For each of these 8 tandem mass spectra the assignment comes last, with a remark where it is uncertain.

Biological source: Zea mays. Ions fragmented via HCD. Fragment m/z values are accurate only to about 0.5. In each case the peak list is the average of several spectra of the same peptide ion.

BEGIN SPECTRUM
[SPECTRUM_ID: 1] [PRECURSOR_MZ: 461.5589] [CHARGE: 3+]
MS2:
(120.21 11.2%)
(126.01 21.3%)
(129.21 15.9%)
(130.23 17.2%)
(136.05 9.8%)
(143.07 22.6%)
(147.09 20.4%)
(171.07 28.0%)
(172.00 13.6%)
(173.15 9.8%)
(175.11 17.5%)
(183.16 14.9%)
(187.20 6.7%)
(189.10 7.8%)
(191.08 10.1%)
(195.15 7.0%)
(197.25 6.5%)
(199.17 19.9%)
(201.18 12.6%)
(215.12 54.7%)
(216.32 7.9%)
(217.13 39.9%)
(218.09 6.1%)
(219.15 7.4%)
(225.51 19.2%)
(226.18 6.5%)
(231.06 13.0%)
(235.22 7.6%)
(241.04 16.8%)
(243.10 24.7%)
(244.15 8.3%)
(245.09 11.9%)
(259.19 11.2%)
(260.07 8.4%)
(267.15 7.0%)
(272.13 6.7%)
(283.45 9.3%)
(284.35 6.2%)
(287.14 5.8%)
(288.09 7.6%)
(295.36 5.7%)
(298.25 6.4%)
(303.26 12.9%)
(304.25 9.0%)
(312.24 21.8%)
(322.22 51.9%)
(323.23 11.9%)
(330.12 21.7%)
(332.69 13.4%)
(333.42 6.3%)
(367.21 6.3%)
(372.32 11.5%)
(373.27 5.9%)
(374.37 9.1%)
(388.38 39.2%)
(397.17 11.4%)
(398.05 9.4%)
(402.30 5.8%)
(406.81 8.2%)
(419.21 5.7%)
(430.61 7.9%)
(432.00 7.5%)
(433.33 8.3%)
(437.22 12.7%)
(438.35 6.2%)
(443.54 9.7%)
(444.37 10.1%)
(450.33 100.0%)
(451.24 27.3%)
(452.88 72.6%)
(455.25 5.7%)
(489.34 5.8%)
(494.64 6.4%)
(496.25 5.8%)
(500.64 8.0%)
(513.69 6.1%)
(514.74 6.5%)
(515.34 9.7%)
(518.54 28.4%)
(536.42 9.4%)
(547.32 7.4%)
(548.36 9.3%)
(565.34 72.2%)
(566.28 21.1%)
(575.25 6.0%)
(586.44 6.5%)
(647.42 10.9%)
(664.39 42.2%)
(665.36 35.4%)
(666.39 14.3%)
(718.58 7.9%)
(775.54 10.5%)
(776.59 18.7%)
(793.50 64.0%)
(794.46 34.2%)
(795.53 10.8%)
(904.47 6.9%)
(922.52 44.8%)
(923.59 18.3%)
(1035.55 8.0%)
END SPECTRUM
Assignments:
147.09,y(1)
303.26,y(2)
450.33,y(3)
565.34,y(4)
283.45,y(4) 2+
664.39,y(5)
332.69,y(5) 2+
793.50,y(6)
397.17,y(6) 2+
922.52,y(7)
1035.55,y(8)
518.54,y(8) 2+
217.13,b(2)
547.32,y(4)-H2O
548.36,y(4)-NH3
647.42,y(5)-NH3
388.38,y(6)-H2O 2+
904.47,y(7)-H2O
452.88,y(7)-H2O 2+
330.12,b(3)-H2O
189.10,a(2)
120.21,Imm-F
451.24,y(3) iso1
566.28,y(4) iso1
794.46,y(6) iso1
923.59,y(7) iso1
What it could be:
* ESMLEEVDFRK	99%

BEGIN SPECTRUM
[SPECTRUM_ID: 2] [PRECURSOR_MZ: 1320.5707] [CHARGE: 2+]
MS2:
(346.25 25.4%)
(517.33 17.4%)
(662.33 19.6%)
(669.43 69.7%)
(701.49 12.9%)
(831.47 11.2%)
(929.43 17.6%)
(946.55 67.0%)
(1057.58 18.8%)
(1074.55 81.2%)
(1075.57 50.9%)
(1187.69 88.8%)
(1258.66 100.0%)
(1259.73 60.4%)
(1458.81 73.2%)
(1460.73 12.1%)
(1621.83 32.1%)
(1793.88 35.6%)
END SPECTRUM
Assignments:
669.43,y(5)
946.55,y(7)
1074.55,y(8)
1187.69,y(9)
1258.66,y(10)
1458.81,y(12)
1621.83,y(13)
929.43,y(7)-NH3
1057.58,y(8)-NH3
701.49,b(7)-H2O
831.47,b(8)-NH3
1075.57,y(8) iso1
1259.73,y(10) iso1
What it could be:
* DGM[Oxidation]LAQSEGNYAEALQNYYEAMR	90%

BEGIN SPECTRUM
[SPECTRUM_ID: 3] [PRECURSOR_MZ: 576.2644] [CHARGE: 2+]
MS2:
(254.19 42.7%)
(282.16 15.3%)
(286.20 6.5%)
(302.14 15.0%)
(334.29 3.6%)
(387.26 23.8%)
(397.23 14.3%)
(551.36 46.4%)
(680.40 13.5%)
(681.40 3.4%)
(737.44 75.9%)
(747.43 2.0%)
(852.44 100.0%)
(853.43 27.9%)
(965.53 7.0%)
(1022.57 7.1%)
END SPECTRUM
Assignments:
551.36,y(4)
680.40,y(5)
737.44,y(6)
852.44,y(7)
965.53,y(8)
1022.57,y(9)
282.16,b(3)-H2O
397.23,b(4)-H2O
387.26,a(4) or y(3)-NH3
681.40,y(5) iso1
853.43,y(7) iso1
What it could be:
* EGIDGEFQEK	99%

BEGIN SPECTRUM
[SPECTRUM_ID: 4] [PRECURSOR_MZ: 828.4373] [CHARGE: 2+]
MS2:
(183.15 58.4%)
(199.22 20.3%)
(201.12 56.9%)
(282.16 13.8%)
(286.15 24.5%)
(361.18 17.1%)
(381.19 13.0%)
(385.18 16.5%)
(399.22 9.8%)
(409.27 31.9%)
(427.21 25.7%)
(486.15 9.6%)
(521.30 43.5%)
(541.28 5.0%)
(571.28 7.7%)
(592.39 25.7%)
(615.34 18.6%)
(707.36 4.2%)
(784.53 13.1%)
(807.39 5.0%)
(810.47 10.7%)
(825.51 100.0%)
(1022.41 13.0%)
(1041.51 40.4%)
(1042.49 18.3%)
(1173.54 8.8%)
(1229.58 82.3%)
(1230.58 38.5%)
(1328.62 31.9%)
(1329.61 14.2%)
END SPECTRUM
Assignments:
825.51,y(8)
1041.51,y(10)
521.30,y(10) 2+
1229.58,y(12)
1328.62,y(13)
427.21,b(4)
615.34,b(6)
1042.49,b(10)
807.39,y(8)-H2O
409.27,b(4)-H2O
201.12,a(2)
399.22,a(4)
1230.58,y(12) iso1
1329.61,y(13) iso1
What it could be:
* EVVVGMTDPNPIVASK	90%

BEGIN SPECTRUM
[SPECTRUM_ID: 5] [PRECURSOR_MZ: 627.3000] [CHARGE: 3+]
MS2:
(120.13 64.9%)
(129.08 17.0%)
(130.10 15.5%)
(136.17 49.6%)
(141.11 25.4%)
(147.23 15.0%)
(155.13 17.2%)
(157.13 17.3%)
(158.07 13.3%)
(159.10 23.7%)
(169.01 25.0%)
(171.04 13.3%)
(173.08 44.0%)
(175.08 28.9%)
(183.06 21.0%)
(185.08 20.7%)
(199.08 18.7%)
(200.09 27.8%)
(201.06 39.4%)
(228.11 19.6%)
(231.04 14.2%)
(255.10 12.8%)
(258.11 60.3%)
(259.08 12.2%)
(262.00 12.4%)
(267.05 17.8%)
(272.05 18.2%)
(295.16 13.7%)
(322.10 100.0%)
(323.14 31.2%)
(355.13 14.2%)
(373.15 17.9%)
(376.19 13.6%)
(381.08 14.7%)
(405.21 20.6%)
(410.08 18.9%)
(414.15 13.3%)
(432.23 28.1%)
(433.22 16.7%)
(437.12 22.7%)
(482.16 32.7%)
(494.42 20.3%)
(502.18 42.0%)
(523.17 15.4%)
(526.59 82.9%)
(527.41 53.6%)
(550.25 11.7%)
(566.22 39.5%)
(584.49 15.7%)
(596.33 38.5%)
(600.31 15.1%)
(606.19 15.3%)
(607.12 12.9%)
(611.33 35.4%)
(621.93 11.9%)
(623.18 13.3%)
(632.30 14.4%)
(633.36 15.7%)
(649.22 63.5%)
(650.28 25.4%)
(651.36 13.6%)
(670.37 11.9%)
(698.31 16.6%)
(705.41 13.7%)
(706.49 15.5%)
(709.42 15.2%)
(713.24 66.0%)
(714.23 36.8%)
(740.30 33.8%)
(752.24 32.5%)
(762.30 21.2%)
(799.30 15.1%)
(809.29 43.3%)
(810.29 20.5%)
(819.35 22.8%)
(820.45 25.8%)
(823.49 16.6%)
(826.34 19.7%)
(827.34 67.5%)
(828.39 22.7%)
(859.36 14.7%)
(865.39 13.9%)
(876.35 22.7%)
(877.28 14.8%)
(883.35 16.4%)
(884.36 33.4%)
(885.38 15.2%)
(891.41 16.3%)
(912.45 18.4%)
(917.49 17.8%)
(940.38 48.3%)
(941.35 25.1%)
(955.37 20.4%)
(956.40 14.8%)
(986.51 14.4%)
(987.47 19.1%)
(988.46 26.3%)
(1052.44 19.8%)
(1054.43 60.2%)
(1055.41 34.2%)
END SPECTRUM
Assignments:
175.08,y(1)
322.10,y(2)
437.12,y(3)
566.22,y(4)
713.24,y(5)
826.34,y(6)
883.35,y(14) 2+
272.05,b(2)
185.08,b(3) 2+
482.16,b(4)
611.33,b(5)
740.30,b(6)
827.34,b(7)
1054.43,b(9)
584.49,b(10) 2+
255.10,b(2)-NH3
809.29,y(6)-NH3 or b(7)-H2O
940.38,y(7) or b(8)
120.13,Imm-F
714.23,y(5) iso1
828.39,b(7) iso1
1055.41,b(9) iso1
What it could be:
* DRPIEESLNLFEDM[Oxidation]R	99%

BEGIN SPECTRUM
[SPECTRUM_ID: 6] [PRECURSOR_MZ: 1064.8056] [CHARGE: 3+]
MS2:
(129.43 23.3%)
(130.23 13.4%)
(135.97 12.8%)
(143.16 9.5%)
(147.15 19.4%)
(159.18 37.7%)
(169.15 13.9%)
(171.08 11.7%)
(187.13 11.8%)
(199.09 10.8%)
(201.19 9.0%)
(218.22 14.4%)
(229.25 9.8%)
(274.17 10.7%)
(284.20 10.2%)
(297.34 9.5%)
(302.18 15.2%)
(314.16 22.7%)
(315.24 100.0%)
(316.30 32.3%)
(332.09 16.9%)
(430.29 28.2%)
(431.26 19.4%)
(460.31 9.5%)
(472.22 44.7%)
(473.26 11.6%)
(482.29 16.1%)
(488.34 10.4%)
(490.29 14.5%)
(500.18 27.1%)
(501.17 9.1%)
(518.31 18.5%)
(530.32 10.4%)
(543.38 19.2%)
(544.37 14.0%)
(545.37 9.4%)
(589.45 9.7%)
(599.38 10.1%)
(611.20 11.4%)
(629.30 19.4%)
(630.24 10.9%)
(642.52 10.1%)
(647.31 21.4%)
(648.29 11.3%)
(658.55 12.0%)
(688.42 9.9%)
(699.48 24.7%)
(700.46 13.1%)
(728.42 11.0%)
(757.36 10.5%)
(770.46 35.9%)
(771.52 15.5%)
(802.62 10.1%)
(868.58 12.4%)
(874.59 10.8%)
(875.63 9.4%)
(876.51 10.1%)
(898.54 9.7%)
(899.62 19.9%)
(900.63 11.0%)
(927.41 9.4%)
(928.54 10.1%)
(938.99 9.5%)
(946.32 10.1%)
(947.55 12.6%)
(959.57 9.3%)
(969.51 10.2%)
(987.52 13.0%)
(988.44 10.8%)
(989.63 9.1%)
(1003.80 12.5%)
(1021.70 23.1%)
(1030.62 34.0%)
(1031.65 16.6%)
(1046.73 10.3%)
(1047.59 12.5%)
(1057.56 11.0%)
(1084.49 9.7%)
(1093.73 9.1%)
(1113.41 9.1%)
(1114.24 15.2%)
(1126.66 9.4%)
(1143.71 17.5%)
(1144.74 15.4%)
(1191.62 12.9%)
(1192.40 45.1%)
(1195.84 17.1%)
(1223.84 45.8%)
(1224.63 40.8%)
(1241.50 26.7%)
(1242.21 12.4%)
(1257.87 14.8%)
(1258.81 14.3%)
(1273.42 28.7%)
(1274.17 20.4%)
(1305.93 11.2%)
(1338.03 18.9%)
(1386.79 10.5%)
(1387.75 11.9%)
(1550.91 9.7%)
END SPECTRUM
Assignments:
147.15,y(1)
218.22,y(2)
315.24,y(3)
430.29,y(4)
543.38,y(5)
642.52,y(6)
699.48,y(7)
770.46,y(8)
899.62,y(9)
1030.62,y(10)
1143.71,y(11)
1387.75,y(13)
1550.91,y(14)
1021.70,y(18) 2+
1114.24,y(20) 2+
1195.84,y(21) 2+
1223.84,y(22) 2+
332.09,b(3)
518.31,b(4)
647.31,b(5)
201.19,y(2)-NH3
1126.66,y(11)-NH3
199.09,b(2)-H2O
314.16,b(3)-H2O
629.30,b(5)-H2O
490.29,a(4)
159.18,Imm-W
648.29,b(5) iso1
700.46,y(7) iso1
771.52,y(8) iso1
900.63,y(9) iso1
1031.65,y(10) iso1
1144.74,y(11) iso1
What it could be:
* ESDWEVGYNAM[Oxidation]TDKYEN[Deamidated]LMEAGVIDPAK	80%
* ESDWEVGYN[Deamidated]AM[Oxidation]TDKYENLMEAGVIDPAK	20%

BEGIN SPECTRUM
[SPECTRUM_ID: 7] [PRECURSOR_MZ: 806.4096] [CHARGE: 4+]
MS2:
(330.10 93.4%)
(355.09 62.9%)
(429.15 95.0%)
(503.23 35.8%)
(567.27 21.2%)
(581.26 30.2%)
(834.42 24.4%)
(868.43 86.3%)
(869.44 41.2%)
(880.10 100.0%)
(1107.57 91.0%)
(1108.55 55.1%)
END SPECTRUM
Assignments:
868.43,y(9)
1107.57,y(12)
880.10,y(19) 2+
330.10,b(3)
429.15,b(4)
869.44,y(9) iso1
What it could be:
* [Acetyl]-ATDVAETPAPLVDAAPEAPADAPAAPAADAKPAK	60%

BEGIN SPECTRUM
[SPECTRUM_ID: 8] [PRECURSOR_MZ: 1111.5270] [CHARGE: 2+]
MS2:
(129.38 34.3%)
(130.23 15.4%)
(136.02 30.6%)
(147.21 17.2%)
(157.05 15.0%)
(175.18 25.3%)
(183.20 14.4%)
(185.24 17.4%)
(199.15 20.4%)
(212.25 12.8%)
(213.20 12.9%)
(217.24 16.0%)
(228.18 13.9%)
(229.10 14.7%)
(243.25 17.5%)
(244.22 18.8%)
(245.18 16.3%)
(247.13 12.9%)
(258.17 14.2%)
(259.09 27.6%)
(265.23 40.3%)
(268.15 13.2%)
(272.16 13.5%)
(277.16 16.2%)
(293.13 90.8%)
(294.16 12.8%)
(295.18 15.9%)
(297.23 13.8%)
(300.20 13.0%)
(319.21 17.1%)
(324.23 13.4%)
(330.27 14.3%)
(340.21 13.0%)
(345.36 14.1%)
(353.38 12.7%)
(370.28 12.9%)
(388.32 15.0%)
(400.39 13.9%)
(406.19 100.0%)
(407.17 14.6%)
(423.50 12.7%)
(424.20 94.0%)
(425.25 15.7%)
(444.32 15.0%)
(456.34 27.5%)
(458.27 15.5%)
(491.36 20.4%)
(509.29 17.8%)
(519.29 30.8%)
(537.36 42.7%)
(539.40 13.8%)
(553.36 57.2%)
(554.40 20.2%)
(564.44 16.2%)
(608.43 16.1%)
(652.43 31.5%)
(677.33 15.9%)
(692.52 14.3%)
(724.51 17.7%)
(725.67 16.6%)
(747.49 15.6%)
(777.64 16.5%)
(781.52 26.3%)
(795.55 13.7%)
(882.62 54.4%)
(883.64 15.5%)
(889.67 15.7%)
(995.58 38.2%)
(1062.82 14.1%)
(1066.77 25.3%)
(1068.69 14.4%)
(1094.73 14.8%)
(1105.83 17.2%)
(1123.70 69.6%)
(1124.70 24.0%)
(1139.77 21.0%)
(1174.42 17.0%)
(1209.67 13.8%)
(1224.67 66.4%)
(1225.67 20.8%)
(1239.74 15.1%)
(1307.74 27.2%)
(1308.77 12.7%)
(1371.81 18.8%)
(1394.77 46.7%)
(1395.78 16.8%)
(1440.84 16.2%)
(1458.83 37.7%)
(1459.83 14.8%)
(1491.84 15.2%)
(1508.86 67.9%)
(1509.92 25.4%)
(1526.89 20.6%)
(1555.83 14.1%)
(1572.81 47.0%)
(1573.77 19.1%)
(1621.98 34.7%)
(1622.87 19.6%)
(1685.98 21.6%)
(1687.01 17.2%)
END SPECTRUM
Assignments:
175.18,y(1)
319.21,y(3)
553.36,y(5)
652.43,y(6)
781.52,y(7)
882.62,y(8)
995.58,y(9)
1066.77,y(10)
1123.70,y(11)
1224.67,y(12)
1371.81,y(13)
1458.83,y(14)
1572.81,y(15)
1685.98,y(16)
293.13,b(2)
424.20,b(3)
537.36,b(4)
1555.83,y(15)-NH3
519.29,b(4)-H2O
747.49,b(6)-NH3
1209.67,b(11)-H2O
265.23,a(2)
509.29,a(4)
406.19,y(4) or b(3)-H2O
136.02,Imm-Y
425.25,b(3) iso1
554.40,y(5) iso1
883.64,y(8) iso1
1124.70,y(11) iso1
1225.67,y(12) iso1
1459.83,y(14) iso1
1573.77,y(15) iso1
1687.01,y(16) iso1
What it could be:
* EYMIINSM[Oxidation]TGALTEVFSSGR	99%